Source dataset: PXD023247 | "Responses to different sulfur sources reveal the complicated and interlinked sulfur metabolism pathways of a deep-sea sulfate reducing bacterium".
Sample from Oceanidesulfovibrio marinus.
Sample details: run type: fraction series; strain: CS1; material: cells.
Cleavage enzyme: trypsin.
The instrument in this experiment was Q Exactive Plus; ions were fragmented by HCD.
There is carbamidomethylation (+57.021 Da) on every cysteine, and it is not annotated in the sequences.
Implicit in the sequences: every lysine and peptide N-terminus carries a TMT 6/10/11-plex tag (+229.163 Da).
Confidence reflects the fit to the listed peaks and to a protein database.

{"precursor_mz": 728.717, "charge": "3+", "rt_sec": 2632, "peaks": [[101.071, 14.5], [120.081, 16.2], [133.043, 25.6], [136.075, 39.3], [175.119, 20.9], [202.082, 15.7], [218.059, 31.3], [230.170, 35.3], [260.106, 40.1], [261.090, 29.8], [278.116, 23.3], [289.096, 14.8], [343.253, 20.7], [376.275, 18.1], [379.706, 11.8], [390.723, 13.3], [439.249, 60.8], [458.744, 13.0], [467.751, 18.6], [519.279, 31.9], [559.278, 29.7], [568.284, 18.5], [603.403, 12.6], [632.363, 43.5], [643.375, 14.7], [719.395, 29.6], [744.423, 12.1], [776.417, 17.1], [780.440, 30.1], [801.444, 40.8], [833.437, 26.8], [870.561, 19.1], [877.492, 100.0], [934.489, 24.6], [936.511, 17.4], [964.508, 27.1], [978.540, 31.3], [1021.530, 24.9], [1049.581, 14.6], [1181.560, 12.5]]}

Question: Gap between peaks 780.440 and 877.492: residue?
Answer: Gap of 97.052 observed, consistent with residue mass 97.053 for proline (P).

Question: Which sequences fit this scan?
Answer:
#1 SAMLSGGTNSATPPFYVVR [secure, 99%]

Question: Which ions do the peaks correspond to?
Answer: 877.492 [y7]; 439.249 [y7++]; 632.363 [b4]; 136.075 [Imm-Y]; 230.170 [cleaved tag]; 519.279 [b3]; 978.540 [y8]; 780.440 [y6]; 719.395 [b5]; 833.437 [b7]; 934.489 [b8]; 175.119 [y1]; 776.417 [b6]; 120.081 [Imm-F]; 202.082 [internal NS]; 1049.581 [y9]; 390.723 [y6++]

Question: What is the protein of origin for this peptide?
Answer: Major royal jelly protein (DQK91_03865, A0A6P1ZNF1), residues 362 to 380; the same sequence is also encoded elsewhere (other genes: 1).

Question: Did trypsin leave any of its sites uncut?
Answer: The peptide contains none.